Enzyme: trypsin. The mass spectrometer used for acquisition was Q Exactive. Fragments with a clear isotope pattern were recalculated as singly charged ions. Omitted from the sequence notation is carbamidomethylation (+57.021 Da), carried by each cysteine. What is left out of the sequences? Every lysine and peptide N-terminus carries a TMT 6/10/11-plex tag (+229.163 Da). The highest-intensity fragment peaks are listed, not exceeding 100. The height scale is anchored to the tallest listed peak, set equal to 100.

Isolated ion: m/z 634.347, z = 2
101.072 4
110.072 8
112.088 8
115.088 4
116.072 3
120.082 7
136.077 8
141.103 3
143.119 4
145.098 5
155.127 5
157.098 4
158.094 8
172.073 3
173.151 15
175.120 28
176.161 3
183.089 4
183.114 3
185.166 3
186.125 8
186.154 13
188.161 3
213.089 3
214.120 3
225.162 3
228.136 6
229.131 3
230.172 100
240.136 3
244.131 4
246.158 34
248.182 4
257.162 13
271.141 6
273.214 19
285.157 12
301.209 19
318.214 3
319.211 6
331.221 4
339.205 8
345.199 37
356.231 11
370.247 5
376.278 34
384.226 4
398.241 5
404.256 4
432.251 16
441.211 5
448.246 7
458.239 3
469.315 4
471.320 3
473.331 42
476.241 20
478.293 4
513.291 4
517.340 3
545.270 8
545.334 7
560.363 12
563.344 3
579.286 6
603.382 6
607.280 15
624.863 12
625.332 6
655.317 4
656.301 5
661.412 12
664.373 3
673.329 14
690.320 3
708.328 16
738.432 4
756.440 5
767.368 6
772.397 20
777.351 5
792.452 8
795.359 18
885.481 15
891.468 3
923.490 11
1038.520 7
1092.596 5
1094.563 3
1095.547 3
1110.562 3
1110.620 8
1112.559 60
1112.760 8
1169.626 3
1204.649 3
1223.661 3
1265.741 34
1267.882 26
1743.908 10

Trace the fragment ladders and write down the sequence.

Precursor: m/z 634.347; charge: 2+; neutral mass: 1266.679 Da.

Stepping through the y ions from the C-terminus, beginning from water plus a proton (19.018):
y1 376.278: +357.260 = K(+229.16)
y2 473.331: +97.053 = P
y3 560.363: +87.032 = S
y4 661.412: +101.049 = T
y5 792.452: +131.040 = M
y6 923.490: +131.038 = M
The whole peptide (MH+) lies 344.20 above the last y ion, matching D with the terminal +229.16

The b ions, taken from the N-terminus, build up from a proton (1.007):
b1 345.199: +344.192 = D with the terminal +229.16
b2 476.241: +131.042 = M
b3 607.280: +131.039 = M
b4 708.328: +101.048 = T
b5 795.359: +87.031 = S
MH+ minus water minus the last b ion: 454.32 = possibly K(+229.16) + P (order not shown)

Answer: the peptide is DMMTSPK, with calculated mass 1266.672 Da.

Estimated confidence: 0.90
Peak identities: 230.17: tag ion | 345.20: b1 | 376.28: y1 | 448.25: a2 | 473.33: y2 | 476.24: b2 | 560.36: y3 | 579.29: a3 | 607.28: b3 | 661.41: y4 | 690.32: b4-H2O | 708.33: b4 | 767.37: a5 | 777.35: b5-H2O | 792.45: y5 | 795.36: b5 | 923.49: y6